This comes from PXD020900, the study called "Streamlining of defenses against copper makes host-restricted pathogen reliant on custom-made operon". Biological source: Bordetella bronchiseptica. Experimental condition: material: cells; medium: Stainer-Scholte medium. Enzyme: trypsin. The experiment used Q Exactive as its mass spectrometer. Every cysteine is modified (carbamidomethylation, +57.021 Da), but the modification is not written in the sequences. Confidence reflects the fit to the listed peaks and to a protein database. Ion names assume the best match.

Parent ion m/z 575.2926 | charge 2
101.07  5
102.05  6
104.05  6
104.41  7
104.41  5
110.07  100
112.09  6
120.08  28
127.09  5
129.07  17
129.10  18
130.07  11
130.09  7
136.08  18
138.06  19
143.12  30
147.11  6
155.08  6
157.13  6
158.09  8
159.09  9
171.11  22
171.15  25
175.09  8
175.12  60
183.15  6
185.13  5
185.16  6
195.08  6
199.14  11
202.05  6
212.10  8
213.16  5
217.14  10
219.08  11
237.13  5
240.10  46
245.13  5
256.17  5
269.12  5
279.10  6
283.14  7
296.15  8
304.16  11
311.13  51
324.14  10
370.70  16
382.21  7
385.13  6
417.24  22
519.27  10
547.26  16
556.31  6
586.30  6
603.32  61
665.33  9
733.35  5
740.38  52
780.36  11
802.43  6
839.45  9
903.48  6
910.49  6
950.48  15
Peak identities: 101.07 -> immonium Q, 102.05 -> immonium E, 110.07 -> immonium H, 112.09 -> immonium R-NH3, 143.12 -> int(AV-CO), 158.09 -> y1-NH3, 159.09 -> immonium W, 171.11 -> int(AV), 175.12 -> y1, 212.10 -> a2, 237.13 -> int(VH), 240.10 -> b2, 283.14 -> a3, 296.15 -> int(HW-CO), 304.16 -> y2, 311.13 -> b3, 324.14 -> int(HW), 370.70 -> y5^2, 417.24 -> y3, 519.27 -> a5, 547.26 -> b5, 586.30 -> y4-NH3, 603.32 -> y4, 733.35 -> b6, 740.38 -> y5, 839.45 -> y6, 910.49 -> y7
Call: [Gln->pyro-Glu]-QQAVHWLER, confident, 99%
Molecular formula: C52H76N16O14
Monoisotopic mass: 1148.5727 Da
Matched intensity: 63%
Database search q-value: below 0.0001
Protein match: ABC transporter, ATP-binding protein (L490_2850, A0ABR4RBS6)
Position in protein: 108-116
Observed mass: 1148.571 Da